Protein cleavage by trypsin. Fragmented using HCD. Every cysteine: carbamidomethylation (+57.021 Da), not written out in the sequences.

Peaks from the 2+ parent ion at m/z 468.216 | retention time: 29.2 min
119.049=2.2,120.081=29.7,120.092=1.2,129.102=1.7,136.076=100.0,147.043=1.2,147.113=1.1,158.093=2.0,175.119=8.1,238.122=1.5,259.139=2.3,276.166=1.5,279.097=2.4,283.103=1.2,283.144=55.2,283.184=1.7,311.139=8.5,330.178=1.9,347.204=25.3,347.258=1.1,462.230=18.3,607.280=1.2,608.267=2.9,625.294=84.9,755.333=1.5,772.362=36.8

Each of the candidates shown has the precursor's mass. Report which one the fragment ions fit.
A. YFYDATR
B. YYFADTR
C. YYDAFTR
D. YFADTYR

Which one? A, YFYDATR. Count the b and y ions that match: 7 for A, 4 for B, 3 for C and 4 for D.

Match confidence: 99%
Annotated peaks:
175.119 y1
276.166 y2
347.204 y3
462.230 y4
625.294 y5
772.362 y6
311.139 b2
158.093 y1-NH3
259.139 y2-NH3
330.178 y3-NH3
607.280 y5-H2O
608.267 y5-NH3
755.333 y6-NH3
283.144 a2
279.097 internal YD
120.081 F immonium
136.076 Y immonium